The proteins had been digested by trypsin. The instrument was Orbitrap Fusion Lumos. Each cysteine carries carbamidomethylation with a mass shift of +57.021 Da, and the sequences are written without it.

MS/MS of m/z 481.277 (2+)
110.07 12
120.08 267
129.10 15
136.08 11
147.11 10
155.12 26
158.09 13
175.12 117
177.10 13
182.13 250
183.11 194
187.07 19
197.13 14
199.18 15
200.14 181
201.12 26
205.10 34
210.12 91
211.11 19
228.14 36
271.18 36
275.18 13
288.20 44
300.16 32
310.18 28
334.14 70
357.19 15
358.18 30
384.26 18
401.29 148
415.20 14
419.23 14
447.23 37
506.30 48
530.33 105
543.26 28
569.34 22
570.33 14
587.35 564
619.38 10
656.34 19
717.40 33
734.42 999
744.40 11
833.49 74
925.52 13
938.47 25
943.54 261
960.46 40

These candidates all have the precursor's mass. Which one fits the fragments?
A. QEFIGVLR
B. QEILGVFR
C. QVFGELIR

Result: C, QVFGELIR. Matched b and y ion counts: 3 for A, 2 for B and 8 for C.

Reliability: 0.99
Peak annotations:
- F immonium, 120.08
- y1-17, 158.09
- y1, 175.12
- int FG-28, 177.10
- int GE, 187.07
- a2, 200.14
- int FG, 205.10
- b2-18, 210.12
- b2-17, 211.11
- b2, 228.14
- y2-17, 271.18
- y2, 288.20
- int GEL, 300.16
- int FGE, 334.14
- b3-18, 357.19
- b3-17, 358.18
- y3-17, 384.26
- y3, 401.29
- b4-17, 415.20
- int FGEL, 447.23
- y4, 530.33
- b5-18, 543.26
- y5-18, 569.34
- y5, 587.35
- b6-18, 656.34
- y6-17, 717.40
- y6, 734.42
- y7, 833.49